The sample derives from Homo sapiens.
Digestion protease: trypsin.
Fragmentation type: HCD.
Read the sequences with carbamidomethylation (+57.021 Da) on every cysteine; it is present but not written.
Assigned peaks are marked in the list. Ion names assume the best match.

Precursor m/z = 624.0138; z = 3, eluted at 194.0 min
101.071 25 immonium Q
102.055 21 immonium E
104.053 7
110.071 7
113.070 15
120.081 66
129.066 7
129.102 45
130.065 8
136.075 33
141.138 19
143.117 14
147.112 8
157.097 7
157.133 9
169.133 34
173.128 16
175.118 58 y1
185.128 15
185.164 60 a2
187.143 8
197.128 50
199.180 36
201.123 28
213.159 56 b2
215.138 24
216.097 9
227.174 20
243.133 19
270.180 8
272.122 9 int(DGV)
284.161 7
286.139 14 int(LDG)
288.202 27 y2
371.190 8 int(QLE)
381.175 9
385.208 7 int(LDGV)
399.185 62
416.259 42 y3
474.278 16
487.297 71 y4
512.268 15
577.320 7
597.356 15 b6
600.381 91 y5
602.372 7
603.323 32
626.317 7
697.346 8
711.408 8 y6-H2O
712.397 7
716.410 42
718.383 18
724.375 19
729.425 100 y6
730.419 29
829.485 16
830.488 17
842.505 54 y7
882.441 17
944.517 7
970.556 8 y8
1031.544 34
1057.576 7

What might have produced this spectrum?
VLLDGVDTSQLELAQLR
Reliability: firm, 99%

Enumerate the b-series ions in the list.
b2 and b6.

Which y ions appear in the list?
y1, y2, y3, y4, y5, y6, y7 and y8.

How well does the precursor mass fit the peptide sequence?
The mass error is -0.6 ppm, as the calculated m/z is 624.0142.